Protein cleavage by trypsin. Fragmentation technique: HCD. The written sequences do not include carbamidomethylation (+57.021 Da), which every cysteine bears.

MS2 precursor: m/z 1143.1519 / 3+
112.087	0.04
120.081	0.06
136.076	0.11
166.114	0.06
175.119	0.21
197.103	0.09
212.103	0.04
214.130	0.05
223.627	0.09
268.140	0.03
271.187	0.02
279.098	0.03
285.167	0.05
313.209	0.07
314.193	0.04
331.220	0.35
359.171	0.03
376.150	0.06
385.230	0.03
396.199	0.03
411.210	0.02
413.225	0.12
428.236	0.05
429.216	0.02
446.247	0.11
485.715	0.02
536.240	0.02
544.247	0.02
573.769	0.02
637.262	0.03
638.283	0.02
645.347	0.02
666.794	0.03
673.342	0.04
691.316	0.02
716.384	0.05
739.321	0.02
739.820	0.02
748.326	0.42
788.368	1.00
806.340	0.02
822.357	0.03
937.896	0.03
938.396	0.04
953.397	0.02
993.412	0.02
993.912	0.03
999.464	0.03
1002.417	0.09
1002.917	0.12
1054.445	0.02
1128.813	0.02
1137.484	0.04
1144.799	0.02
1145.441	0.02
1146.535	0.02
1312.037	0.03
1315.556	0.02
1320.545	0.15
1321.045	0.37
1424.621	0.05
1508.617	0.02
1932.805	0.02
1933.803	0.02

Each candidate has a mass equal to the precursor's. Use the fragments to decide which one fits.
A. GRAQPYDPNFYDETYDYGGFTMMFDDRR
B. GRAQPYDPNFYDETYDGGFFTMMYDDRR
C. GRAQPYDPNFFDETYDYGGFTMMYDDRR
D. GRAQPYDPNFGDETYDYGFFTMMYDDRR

Choice A (GRAQPYDPNFYDETYDYGGFTMMFDDRR). Counting the matched b and y ions gives 23 for A, 21 for B, 15 for C and 16 for D.

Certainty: firm
Fragment annotation:
  112.087 imm R-NH3
  120.081 imm F
  136.076 imm Y
  166.114 y2^2
  175.119 y1
  197.103 b2-NH3
  212.103 int. PN
  214.130 b2
  223.627 y3^2
  268.140 b3-NH3
  279.098 int. YD
  285.167 b3
  313.209 y2-H2O
  314.193 y2-NH3
  331.220 y2
  359.171 int. PNF
  376.150 int. PYD
  385.230 a4
  396.199 b4-NH3
  413.225 b4
  428.236 y3-H2O
  429.216 y3-NH3
  446.247 y3
  485.715 y7^2
  536.240 y8^2
  544.247 y4-NH3
  573.769 b10^2
  637.262 int. PNFYD
  638.283 y10^2
  645.347 a6
  666.794 y11^2
  673.342 b6
  691.316 y5-NH3
  739.321 y12-H2O^2
  739.820 y12-NH3^2
  748.326 y12^2
  788.368 b7
  822.357 y6-NH3
  937.896 y15^2
  938.396 y15^2 isotope
  953.397 y7-NH3
  993.412 y16-H2O^2
  993.912 y16-NH3^2
  999.464 b9
  1002.417 y16^2
  1002.917 y16^2 isotope
  1054.445 y8-NH3
  1137.484 p-NH3^3
  1146.535 b10
  1312.037 y21-NH3^2
  1315.556 y11-NH3
  1320.545 y21^2
  1321.045 y21^2 isotope
  1424.621 b12
  1932.805 b16
  1933.803 b16 isotope